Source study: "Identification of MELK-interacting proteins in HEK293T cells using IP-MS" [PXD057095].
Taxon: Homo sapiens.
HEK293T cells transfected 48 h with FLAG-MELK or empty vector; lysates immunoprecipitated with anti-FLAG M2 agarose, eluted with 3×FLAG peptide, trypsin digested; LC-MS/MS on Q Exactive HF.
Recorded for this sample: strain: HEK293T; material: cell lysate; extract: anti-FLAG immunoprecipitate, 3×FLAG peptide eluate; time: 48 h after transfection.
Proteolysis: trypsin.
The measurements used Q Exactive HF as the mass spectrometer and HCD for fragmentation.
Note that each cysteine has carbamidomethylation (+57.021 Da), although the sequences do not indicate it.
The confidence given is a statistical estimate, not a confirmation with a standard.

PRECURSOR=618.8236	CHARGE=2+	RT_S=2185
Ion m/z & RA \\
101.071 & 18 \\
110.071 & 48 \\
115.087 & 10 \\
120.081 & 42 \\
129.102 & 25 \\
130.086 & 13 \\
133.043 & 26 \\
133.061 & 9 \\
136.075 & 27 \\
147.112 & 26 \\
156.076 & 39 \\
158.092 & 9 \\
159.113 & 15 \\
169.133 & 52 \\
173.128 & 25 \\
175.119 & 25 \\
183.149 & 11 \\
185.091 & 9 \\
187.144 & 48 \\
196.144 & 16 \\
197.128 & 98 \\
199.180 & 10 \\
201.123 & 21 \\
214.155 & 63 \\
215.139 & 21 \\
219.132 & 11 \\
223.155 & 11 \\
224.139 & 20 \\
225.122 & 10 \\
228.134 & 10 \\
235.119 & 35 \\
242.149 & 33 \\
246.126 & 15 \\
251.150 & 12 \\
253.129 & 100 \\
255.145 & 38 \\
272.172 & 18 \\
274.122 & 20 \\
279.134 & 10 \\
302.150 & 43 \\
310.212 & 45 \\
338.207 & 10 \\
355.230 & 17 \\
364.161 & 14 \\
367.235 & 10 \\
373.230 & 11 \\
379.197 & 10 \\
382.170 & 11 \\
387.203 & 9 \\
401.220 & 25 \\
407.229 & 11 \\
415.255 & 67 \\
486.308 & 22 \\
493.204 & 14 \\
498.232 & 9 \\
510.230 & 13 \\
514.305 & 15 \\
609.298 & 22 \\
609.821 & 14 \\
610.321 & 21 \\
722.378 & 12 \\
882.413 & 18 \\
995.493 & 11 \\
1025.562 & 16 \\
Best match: QLICLVQEPH (confidence 99%)
Mods: only the fixed ones | Molecular formula: C54H89N15O16S | Theoretical neutral mass: 1235.6332 Da | Cleavages seen: 8 of 9 | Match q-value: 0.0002 | Protein match: TGF-beta-activated kinase 1 and MAP3K7-binding protein 3 (TAB3, Q8N5C8) | Position in protein: 116-125 | Organism: Homo sapiens | Observed mass: 1235.633 Da
Fragment ions: 101.071 a1+, 110.071 Imm-H, 133.043 Imm-C(cam), 156.076 y1+, 214.155 a2+, 224.139 b2-H2O+, 225.122 b2-NH3+, 235.119 y2-H2O+, 242.149 b2+, 253.129 y2+, 338.207 b3-NH3+, 355.230 b3+, 364.161 y3-H2O+, 382.170 y3+, 387.203 int(LIC), 493.204 y4-NH3+, 510.230 y4+, 609.298 y5+, 609.821 parent-H2O++, 610.321 parent-H2O++ M+1, 722.378 y6+, 882.413 y7+, 995.493 y8+